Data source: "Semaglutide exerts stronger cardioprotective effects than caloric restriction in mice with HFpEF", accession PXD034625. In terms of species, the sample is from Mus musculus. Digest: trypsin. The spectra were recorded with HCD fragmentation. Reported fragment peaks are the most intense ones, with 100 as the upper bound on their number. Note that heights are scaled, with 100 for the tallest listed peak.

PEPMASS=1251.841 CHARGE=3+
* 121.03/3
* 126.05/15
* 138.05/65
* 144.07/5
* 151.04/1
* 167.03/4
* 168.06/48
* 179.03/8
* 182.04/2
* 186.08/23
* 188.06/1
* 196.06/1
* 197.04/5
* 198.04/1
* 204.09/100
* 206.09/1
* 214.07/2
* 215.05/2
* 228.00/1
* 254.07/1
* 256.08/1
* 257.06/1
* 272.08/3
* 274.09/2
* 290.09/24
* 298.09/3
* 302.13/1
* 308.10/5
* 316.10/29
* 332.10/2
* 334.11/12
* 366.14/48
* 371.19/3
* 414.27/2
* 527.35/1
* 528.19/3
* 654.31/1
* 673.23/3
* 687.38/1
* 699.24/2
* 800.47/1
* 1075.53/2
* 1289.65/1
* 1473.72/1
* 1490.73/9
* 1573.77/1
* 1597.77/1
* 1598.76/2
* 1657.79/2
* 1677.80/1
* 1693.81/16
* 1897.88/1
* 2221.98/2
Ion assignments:
138.05 → oxonium HexNAc fragment
144.07 → oxonium HexNAc fragment
168.06 → oxonium HexNAc-2H2O
186.08 → oxonium HexNAc-H2O
204.09 → oxonium HexNAc
274.09 → oxonium NeuAc-H2O
290.09 → oxonium NeuGc-H2O
308.10 → oxonium NeuGc
366.14 → oxonium HexHexNAc
414.27 → y(4)
527.35 → y(5)
528.19 → oxonium Hex2HexNAc
687.38 → y(6)
800.47 → y(7)
1075.53 → y(9)
1289.65 → y(11)
1490.73 → Y0
1693.81 → Y1
Hits:
1. NSTLC[+57.0215]DLC[+57.0215]IGPLK carrying about 2262 Da of N-glycan of unsettled composition, taking the precursor as the M+1 isotope peak, 90%
Precursor neutral mass: 3752.501 Da